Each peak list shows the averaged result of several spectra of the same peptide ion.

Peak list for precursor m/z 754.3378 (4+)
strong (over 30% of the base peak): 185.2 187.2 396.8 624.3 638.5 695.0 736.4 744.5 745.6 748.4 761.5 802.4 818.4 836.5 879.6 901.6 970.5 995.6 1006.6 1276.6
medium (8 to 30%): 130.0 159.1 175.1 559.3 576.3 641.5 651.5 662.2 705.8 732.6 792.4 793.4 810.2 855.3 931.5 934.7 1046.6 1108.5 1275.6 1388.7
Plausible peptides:
  QHDVNDTC[Carbamidomethyl]IENNSVLNDDIGHYSQAR (0.99)
Mods: carbamidomethylation on C8; Calculated mass: 3013.3220 Da; Explained intensity: 43%
Fragment matches: 175.1 (y(1)), 624.3 (y(5)), 761.5 (y(6)), 818.4 (y(7)), 931.5 (y(8)), 1046.6 (y(9)), 1275.6 (y(11)), 638.5 (y(11) 2+), 1388.7 (y(12)), 695.0 (y(12) 2+), 744.5 (y(13) 2+), 810.2 (b(7)), 970.5 (b(8)), 576.3 (b(5)-H2O), 792.4 (b(7)-H2O), 793.4 (b(7)-NH3)

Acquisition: The sample was sourced from Zea mays. Fragmentation mode: HCD. Fragment masses are of low resolution, good to about 0.5 m/z.